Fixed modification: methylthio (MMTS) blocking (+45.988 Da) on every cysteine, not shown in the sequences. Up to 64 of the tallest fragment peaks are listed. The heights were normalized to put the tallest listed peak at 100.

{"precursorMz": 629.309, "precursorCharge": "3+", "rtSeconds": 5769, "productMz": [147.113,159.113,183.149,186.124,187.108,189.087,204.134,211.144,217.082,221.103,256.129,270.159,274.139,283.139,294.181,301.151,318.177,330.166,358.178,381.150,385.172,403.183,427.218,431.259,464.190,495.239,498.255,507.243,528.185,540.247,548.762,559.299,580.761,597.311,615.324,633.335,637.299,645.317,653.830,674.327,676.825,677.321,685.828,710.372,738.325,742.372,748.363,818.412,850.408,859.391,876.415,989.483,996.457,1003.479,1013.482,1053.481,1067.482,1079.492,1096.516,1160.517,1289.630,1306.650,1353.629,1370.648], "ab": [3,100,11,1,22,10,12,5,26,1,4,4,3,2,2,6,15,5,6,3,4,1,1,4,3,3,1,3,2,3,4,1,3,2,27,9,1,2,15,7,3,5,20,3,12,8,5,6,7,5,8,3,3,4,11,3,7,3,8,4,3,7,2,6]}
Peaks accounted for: y1 +K = 147.113, y2 +G = 204.134, y3 +N = 318.177, y4 +L = 431.259, y5 +W[+15.9949] = 633.335, y6 +D = 748.363, y7 +Q = 876.415, y8 +H = 1013.482, y8²⁺ = 507.243, y9 +M[+15.9949] = 1160.517, y9²⁺ = 580.761, y10²⁺ +I = 637.299, y11 +P = 1370.648, y11²⁺ = 685.828, y12²⁺ +L = 742.372, y14²⁺ +SE = 850.408, b2 +SV = 187.108, b3 +S = 274.139, b4 +E = 403.183, y2-H2O = 186.124, y3-NH3 = 301.151, y7-NH3 = 859.391, y8-NH3 = 996.457, y9-CH4SO = 1096.516, y9-CH4SO²⁺ = 548.762, y11-CH4SO = 1306.650, y11-NH3 = 1353.629, y11-CH4SO²⁺ = 653.830, y11-H2O²⁺ = 676.825, y11-NH3²⁺ = 677.321, y12-CH4SO²⁺ = 710.372, y14-CH4SO²⁺ = 818.412, b3-H2O = 256.129, b4-H2O = 385.172, b5-H2O = 498.255, a2 = 159.113, internal-LP-CO = 183.149, internal-SE-CO = 189.087, internal-LP = 211.144, internal-SE = 217.082, internal-SEL = 330.166, internal-PIM[+15.9949] = 358.178, internal-HQD = 381.150, internal-SELP = 427.218, internal-PIM[+15.9949]H = 495.239, internal-M[+15.9949]HQD = 528.185, internal-PIM[+15.9949]HQD = 738.325
Possible sequences:
#1 SVSELPIM[+15.9949]HQDW[+15.9949]LNGK, strong
PTMs: oxidation on M8 and oxidation on W12 | Calculated mass: 1884.9040 Da | Backbone bonds with an ion: 14 of 15 | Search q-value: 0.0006 | Residues the ladder does not order: S1-V2

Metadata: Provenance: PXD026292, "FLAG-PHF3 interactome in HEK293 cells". The sample was prepared from Homo sapiens. Conditions of this sample: strain: HEK293T; material: cells (anti-FLAG immunoprecipitate); time: 48 h after transfection; extract: glycine eluate, trypsin digest. Proteolytic enzyme: trypsin. Spectra from Q Exactive, fragmentation method HCD.